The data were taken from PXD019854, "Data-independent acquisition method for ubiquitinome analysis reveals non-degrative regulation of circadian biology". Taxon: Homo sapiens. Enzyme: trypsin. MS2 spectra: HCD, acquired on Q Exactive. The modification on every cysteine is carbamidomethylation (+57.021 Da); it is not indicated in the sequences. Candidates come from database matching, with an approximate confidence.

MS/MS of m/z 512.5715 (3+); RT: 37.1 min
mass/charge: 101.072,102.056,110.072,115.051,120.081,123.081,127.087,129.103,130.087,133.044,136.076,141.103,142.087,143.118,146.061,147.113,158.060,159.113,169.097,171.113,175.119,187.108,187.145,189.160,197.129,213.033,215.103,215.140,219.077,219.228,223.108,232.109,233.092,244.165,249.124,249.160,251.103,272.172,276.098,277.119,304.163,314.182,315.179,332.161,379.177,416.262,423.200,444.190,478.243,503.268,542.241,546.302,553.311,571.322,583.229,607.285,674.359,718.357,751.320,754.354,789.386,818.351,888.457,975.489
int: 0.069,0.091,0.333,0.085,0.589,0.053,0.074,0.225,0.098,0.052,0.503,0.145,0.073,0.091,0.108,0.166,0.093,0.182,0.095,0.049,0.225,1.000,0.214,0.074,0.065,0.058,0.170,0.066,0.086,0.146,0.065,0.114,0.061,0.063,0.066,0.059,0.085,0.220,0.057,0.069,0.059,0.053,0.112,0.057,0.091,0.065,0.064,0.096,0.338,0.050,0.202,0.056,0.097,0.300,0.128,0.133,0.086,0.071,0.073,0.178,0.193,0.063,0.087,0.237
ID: K[GG]AGTVM[Oxidation]FEYGM[Oxidation]R (99%)
Modified residues: a diglycine remnant of ubiquitin on K1, oxidation on M6 and oxidation on M11; Error: +1.2 ppm; Explained intensity: 34%; Protein match: Nuclear pore complex protein Nup160 (NUP160, Q12769); Position in protein: 1096-1107; Neutral mass: 1534.693 Da
Identified fragments:
- 175.119: y1
- 379.177: y3
- 542.241: y4
- 818.351: y6
- 314.182: b2
- 571.322: b5
- 718.357: b6
- 315.179: y3-CH4SO
- 478.243: y4-CH4SO
- 607.285: y5-CH4SO
- 754.354: y6-CH4SO
- 553.311: b5-H2O
- 102.056: immonium E
- 120.081: immonium F
- 136.076: immonium Y